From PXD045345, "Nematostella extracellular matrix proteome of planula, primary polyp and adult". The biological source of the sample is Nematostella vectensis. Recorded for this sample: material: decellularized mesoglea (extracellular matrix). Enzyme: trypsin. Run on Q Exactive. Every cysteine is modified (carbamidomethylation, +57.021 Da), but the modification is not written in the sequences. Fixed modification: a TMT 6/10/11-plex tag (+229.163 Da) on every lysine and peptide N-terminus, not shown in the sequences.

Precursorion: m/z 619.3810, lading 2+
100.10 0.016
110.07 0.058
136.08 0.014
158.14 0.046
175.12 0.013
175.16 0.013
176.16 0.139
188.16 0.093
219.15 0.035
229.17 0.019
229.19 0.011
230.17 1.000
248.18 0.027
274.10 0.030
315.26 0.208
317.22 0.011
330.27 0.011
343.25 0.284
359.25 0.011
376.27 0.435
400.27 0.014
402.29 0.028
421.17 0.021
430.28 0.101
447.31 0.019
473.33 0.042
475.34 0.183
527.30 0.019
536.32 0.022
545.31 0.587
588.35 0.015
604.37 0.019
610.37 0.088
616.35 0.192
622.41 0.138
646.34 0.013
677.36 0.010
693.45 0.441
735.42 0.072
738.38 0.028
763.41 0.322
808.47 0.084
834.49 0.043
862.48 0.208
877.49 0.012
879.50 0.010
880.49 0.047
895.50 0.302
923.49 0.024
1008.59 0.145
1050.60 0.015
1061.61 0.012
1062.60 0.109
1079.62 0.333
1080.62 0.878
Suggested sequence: LSDAFVK (0.99)
Modifications: only the fixed ones
Error: -0.7 ppm
Matched intensity: 68%
Cleavages seen: 6 of 6
Source protein: Translation initiation factor eIF2B subunit alpha (NEMVEDRAFT_v1g246207, A7SMK4)
Residues the ladder does not order: none
What each peak is:
m/z 376.27: y1 +K
m/z 475.34: y2 +V
m/z 622.41: y3 +F
m/z 693.45: y4 +A
m/z 808.47: y5 +D
m/z 895.50: y6 +S
m/z 343.25: b1 +L
m/z 430.28: b2 +S
m/z 545.31: b3 +D
m/z 616.35: b4 +A
m/z 763.41: b5 +F
m/z 862.48: b6 +V
m/z 359.25: y1-NH3
m/z 877.49: y6-H2O
m/z 527.30: b3-H2O
m/z 315.26: a1
m/z 402.29: a2
m/z 735.42: a5
m/z 834.49: a6
m/z 610.37: precursor-H2O²⁺
m/z 274.10: internal-SDA
m/z 421.17: internal-SDAF
m/z 230.17: intact tag